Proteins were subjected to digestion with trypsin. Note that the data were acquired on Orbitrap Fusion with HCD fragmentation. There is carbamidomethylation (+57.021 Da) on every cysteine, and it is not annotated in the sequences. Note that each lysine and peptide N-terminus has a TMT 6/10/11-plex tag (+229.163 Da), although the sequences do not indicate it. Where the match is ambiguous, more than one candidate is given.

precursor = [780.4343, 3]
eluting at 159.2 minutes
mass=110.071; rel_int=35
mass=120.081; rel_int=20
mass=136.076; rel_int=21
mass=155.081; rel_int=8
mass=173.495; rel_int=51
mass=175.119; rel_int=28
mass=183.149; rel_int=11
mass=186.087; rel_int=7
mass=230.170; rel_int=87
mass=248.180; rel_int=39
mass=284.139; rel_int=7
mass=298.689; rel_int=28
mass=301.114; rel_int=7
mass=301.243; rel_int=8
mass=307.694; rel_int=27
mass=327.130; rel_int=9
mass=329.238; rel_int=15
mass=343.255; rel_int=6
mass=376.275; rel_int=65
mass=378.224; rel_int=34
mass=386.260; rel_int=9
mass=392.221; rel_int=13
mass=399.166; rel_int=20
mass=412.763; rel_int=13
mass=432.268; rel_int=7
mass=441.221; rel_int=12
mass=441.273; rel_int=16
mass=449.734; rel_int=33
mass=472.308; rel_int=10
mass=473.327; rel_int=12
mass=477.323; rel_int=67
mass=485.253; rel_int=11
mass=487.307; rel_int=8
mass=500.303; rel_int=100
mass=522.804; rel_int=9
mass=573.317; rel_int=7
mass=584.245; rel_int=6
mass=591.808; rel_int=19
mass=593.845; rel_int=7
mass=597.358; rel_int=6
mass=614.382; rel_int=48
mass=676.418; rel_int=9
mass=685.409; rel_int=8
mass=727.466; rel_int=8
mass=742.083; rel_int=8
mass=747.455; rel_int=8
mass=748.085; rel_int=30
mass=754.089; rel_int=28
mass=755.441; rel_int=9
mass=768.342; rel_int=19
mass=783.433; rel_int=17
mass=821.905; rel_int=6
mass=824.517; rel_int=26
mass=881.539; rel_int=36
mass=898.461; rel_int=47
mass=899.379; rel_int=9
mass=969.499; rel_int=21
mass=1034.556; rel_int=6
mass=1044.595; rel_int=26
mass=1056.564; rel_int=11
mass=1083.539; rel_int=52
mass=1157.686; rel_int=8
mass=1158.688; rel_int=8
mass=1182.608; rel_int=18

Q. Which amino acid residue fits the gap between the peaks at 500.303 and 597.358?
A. gap=97.055; residue=proline (P); residue mass=97.053

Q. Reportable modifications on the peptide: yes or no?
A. Nope.

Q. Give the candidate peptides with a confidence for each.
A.
#1 VGNPWDANVLYGPLHTK | confident, 99%

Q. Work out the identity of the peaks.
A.
376.28 → y1
477.32 → y2
614.38 → y3
307.69 → y3^2+
727.47 → y4
824.52 → y5
412.76 → y5^2+
881.54 → y6
441.27 → y6^2+
1044.60 → y7
522.80 → y7^2+
1157.69 → y8
329.24 → b1
386.26 → b2
500.30 → b3
597.36 → b4
783.43 → b5
898.46 → b6
969.50 → b7
1083.54 → b8
1182.61 → b9
298.69 → y3-H2O^2+
432.27 → y6-H2O^2+
301.24 → a1
472.31 → a3
755.44 → a5
155.08 → internal GP
186.09 → internal AN
284.14 → internal PW
301.11 → internal DAN
399.17 → internal PWD
584.25 → internal PWDAN
110.07 → immonium H
136.08 → immonium Y
230.17 → tag ion
1158.69 → y8 isotope